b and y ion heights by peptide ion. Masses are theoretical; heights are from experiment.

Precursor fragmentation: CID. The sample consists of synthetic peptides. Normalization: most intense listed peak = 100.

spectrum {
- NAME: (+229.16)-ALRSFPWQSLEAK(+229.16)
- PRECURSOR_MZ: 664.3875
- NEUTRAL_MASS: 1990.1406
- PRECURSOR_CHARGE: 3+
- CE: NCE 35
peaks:
• (285.6999,5.5) <b3++>
• (301.2073,5.5) <b1+>
• (329.2159,9.1) <b4++>
• (376.2757,30.9) <y1+>
• (388.7394,3.6) <y5++>
• (402.7501,5.5) <b5++>
• (414.2914,5.5) <b2+>
• (447.3128,72.7) <y2+>
• (451.2765,9.1) <b6++>
• (452.7687,1.8) <y6++>
• (544.3162,21.8) <b7++>
• (545.8083,5.5) <y7++>
• (570.3925,3.6) <b3+>
• (576.3555,72.7) <y3+>
• (594.3347,30.9) <y8++>
• (608.3455,100.0) <b8++>
• (651.8615,43.6) <b9++>
• (657.4245,1.8) <b4+>
• (689.4395,34.5) <y4+>
• (708.4035,38.2) <b10++>
• (772.9248,92.7) <b11++>
• (776.4716,80.0) <y5+>
• (789.4355,5.5) <y11++>
• (804.4929,12.7) <b5+>
• (808.4434,25.5) <b12++>
• (845.9775,14.6) <y12++>
• (901.5457,3.6) <b6+>
• (904.5301,16.4) <y6+>
• (1087.6250,10.9) <b7+>
• (1090.6094,5.5) <y7+>
• (1187.6622,7.3) <y8+>
• (1215.6836,5.5) <b8+>
• (1302.7156,3.6) <b9+>
• (1334.7306,1.8) <y9+>
• (1415.7997,1.8) <b10+>
• (1544.8423,1.8) <b11+>
}

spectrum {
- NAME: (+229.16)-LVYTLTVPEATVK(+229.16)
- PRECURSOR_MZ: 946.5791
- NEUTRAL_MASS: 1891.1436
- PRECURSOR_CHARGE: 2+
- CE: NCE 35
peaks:
• (343.2543,7.0) <b1+>
• (376.2757,9.0) <y1+>
• (442.3227,10.0) <b2+>
• (475.3441,3.0) <y2+>
• (576.3918,4.0) <y3+>
• (605.3860,9.0) <b3+>
• (647.4290,9.0) <y4+>
• (706.4337,13.0) <b4+>
• (775.4556,1.0) <y12++>
• (776.4716,2.0) <y5+>
• (819.5178,19.0) <b5+>
• (873.5243,100.0) <y6+>
• (920.5654,24.0) <b6+>
• (972.5927,13.0) <y7+>
• (1019.6339,21.0) <b7+>
• (1073.6404,23.0) <y8+>
• (1186.7245,9.0) <y9+>
• (1245.7292,3.0) <b9+>
• (1287.7721,11.0) <y10+>
• (1316.7664,2.0) <b10+>
• (1450.8354,14.0) <y11+>
• (1516.8824,1.0) <b12+>
• (1549.9039,6.0) <y12+>
}

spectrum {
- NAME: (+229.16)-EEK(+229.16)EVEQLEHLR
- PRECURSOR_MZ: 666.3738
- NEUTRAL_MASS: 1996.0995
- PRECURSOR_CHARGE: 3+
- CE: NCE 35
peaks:
• (288.2030,3.0) <y2+>
• (359.2128,6.0) <b1+>
• (423.2603,6.0) <b3++>
• (425.2619,23.0) <y3+>
• (488.2554,27.0) <b2+>
• (537.3158,20.0) <b5++>
• (554.3045,6.0) <y4+>
• (601.8371,51.0) <b6++>
• (722.4084,30.0) <b8++>
• (755.4330,20.0) <y10++>
• (786.9297,100.0) <b9++>
• (795.4471,12.0) <y6+>
• (819.9543,17.0) <y11++>
• (845.5133,2.0) <b3+>
• (855.4592,31.0) <b10++>
• (912.0012,20.0) <b11++>
• (924.4897,11.0) <y7+>
• (974.5559,3.0) <b4+>
• (1023.5582,8.0) <y8+>
• (1073.6243,2.0) <b5+>
• (1152.6007,2.0) <y9+>
• (1202.6669,2.0) <b6+>
• (1572.8522,1.0) <b9+>
}

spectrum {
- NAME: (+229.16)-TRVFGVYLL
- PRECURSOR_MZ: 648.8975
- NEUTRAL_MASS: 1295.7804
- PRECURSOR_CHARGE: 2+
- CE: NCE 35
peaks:
• (245.1860,3.0) <y2+>
• (367.2315,1.0) <b4++>
• (395.7423,4.0) <b5++>
• (445.2765,15.0) <b6++>
• (487.3190,2.0) <b2+>
• (526.8082,100.0) <b7++>
• (583.3502,96.0) <b8++>
• (586.3874,1.0) <b3+>
• (733.4558,2.0) <b4+>
• (790.4773,3.0) <b5+>
• (889.5457,22.0) <b6+>
• (966.5771,1.0) <y8+>
• (1052.6090,35.0) <b7+>
• (1165.6931,5.0) <b8+>
}